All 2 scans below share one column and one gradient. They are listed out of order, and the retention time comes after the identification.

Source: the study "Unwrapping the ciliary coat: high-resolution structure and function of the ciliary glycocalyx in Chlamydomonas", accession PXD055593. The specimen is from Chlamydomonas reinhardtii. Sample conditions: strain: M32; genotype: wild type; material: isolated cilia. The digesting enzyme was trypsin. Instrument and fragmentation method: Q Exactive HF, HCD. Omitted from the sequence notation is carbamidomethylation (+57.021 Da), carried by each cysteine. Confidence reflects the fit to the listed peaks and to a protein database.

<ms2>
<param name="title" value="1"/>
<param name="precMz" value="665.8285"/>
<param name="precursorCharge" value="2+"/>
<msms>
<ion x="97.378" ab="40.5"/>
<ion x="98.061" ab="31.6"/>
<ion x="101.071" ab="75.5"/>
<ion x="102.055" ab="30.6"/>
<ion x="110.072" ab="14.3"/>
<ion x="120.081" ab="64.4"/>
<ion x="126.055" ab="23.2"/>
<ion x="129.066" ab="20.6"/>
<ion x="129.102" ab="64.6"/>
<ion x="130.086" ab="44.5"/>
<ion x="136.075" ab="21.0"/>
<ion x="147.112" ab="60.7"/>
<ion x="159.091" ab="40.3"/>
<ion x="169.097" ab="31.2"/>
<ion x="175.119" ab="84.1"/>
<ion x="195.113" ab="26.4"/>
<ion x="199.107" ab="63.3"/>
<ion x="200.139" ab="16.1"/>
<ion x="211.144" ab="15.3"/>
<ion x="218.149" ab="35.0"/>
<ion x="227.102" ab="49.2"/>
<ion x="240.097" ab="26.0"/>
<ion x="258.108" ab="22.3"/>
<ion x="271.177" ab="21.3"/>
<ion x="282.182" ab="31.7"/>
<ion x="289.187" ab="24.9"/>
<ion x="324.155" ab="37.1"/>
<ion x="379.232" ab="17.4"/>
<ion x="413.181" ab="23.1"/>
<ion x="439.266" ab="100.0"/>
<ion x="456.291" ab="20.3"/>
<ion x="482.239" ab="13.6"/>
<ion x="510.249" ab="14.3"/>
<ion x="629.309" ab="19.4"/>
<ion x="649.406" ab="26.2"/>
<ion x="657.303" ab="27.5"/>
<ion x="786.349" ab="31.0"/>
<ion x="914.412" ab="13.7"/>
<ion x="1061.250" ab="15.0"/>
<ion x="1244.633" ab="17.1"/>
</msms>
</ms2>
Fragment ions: 147.112 is y1 | 218.149 is y2 | 289.187 is y3 | 195.113 is b2 | 324.155 is b3 | 657.303 is b5 | 786.349 is b6 | 914.412 is b7 | 129.102 is y1-H2O | 130.086 is y1-NH3 | 200.139 is y2-H2O | 271.177 is y3-H2O | 629.309 is a5 | 413.181 is internal PEW | 101.071 is Imm-Q | 102.055 is Imm-E | 120.081 is Imm-F | 159.091 is Imm-W
Top candidate: PPEWFEQQAAK (very high, 99%)
Eluted at 153.0 min

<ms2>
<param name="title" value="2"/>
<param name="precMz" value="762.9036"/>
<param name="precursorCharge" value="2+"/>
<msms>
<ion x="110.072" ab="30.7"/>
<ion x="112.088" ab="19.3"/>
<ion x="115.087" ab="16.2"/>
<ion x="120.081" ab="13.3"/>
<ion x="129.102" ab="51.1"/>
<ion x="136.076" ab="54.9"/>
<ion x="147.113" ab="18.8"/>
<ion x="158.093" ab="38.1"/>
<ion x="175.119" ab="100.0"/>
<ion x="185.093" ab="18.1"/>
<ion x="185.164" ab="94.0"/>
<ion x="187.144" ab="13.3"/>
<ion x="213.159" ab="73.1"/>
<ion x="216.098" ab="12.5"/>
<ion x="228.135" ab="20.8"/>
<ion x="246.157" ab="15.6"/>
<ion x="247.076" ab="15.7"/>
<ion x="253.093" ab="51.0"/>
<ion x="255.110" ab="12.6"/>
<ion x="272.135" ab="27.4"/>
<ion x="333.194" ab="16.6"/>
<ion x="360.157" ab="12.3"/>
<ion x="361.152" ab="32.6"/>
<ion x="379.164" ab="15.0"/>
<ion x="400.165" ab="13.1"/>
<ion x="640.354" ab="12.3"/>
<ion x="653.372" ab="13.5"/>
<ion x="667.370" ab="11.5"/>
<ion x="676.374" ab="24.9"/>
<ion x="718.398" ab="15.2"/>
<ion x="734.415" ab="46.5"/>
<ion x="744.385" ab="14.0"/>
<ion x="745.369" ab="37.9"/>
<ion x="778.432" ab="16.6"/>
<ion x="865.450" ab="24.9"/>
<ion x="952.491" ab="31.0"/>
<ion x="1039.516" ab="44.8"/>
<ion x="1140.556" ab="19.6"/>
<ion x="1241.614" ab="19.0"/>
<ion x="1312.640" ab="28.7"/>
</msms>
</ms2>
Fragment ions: 175.119 is y1 | 246.157 is y2 | 778.432 is y7 | 865.450 is y8 | 952.491 is y9 | 1039.516 is y10 | 1140.556 is y11 | 1241.614 is y12 | 1312.640 is y13 | 213.159 is b2 | 158.093 is y1-NH3 | 185.164 is a2 | 112.088 is Imm-R-NH3 | 136.076 is Imm-Y
Top candidate: LVATTSSSGQAYIAR (very high, 99%)
Eluted at 85.4 min